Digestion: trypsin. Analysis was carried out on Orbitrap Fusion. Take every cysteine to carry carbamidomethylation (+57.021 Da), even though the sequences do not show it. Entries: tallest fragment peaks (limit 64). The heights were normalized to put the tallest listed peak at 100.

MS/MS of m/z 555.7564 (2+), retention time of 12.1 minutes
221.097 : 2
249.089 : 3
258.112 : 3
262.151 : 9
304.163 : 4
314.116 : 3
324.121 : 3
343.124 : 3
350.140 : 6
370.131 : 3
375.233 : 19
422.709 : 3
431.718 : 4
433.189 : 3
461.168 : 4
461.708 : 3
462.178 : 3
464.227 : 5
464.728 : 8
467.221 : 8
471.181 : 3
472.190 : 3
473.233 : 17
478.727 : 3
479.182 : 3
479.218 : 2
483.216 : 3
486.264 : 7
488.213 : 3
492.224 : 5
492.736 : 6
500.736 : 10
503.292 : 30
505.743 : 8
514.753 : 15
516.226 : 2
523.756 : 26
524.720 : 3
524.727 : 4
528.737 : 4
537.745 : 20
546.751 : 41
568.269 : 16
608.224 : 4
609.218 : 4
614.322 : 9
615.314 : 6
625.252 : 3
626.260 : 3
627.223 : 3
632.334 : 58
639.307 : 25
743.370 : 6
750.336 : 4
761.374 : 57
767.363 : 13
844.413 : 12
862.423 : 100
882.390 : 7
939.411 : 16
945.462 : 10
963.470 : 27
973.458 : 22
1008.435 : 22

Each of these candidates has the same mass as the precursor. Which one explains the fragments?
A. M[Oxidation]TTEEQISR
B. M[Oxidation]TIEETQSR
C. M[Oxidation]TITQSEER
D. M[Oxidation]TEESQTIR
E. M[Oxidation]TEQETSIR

A
b and y ions with a match: 12 for A, 5 for B, 5 for C, 4 for D and 5 for E.

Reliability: 0.99
Peak annotations: {"862.42": "y7", "632.33": "y5", "761.37": "y6", "546.75": "prec-H2O 2+", "503.29": "y4", "963.47": "y8", "523.76": "prec-CH4SO 2+", "375.23": "y3", "473.23": "y8-H2O 2+", "844.41": "y7-H2O", "945.46": "y8-H2O", "262.15": "y2", "614.32": "y5-H2O", "486.26": "y4-NH3", "615.31": "y5-NH3", "743.37": "y6-H2O", "350.14": "b3", "431.72": "y7 2+", "461.17": "b4-H2O", "608.22": "b5", "249.09": "b2", "479.18": "b4", "422.71": "y7-H2O 2+", "221.10": "a2"}